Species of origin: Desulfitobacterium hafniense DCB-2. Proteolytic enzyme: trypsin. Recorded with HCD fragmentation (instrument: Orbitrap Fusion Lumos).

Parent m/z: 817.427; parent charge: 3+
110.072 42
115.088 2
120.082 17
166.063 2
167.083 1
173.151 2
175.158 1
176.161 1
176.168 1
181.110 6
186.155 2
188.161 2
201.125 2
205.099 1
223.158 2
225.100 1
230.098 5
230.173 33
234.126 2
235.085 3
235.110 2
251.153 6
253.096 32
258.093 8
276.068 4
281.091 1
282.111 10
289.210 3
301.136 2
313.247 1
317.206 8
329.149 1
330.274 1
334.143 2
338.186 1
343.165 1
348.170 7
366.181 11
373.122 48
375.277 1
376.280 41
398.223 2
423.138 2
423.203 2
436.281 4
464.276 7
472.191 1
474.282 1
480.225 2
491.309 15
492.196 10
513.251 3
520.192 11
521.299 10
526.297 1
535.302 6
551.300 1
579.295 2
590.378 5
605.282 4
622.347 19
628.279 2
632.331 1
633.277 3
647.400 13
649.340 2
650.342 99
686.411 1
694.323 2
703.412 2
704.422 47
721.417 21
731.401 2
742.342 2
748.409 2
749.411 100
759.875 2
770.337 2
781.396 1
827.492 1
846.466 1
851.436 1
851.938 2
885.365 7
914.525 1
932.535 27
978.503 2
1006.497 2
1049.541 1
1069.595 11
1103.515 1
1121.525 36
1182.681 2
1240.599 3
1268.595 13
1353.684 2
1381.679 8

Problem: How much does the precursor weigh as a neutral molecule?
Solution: Multiplying (m/z − 1.00728) by 3 gives a neutral mass of 2449.259 Da.

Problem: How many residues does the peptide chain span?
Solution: A total of 18 residues.

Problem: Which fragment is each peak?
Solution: 376.280: y1+ +K(+229.16), 491.309: y2+ +D, 590.378: y3+ +V, 647.400: y4+ +G, 704.422: y5+ +G, 932.535: y7+ +DI, 1069.595: y8+ +H, 535.302: y8++, 1182.681: y9+ +L, 851.436: y13++, 317.206: b1+ +(+229.16)-S, 464.276: b2+ +F, 521.299: b3+ +G, 650.342: b4+ +E, 749.411: b5+ +V, 846.466: b6+ +P, 1006.497: b7+ +C(+57.02), 1121.525: b8+ +D, 1268.595: b9+ +F, 1381.679: b10+ +L, 759.875: b11++ +H, 474.282: y2-NH3+, 686.411: y5-H2O+, 914.525: y7-H2O+, 526.297: y8-H2O++, 632.331: b4-H2O+, 731.401: b5-H2O+, 1103.515: b8-H2O+, 289.210: a1+, 436.281: a2+, 622.347: a4+, 721.417: a5+, 978.503: a7+, 1240.599: a9+, 1353.684: a10+, 205.099: int(FG), 223.158: int(LH-CO), 225.100: int(HD-CO), 230.098: int(PC(+57.02)-CO), 251.153: int(LH), 253.096: int(HD), 258.093: int(PC(+57.02)), 276.068: int(C(+57.02)D), 329.149: int(GGVD), 334.143: int(FGE), 343.165: int(DIGG), 366.181: int(LHD), 373.122: int(PC(+57.02)D), 398.223: int(FLH), 423.138: int(C(+57.02)DF), 423.203: int(HDIG), 472.191: int(VPC(+57.02)D), 513.251: int(DFLH), 520.192: int(PC(+57.02)DF), 633.277: int(PC(+57.02)DFL), 770.337: int(PC(+57.02)DFLH), 110.072: H immonium, 120.082: F immonium, 230.173: whole tag, 851.938: y13++ isotope

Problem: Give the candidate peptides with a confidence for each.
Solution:
- (+229.16)-SFGEVPC(+57.02)DFLHDIGGVDK(+229.16) 99%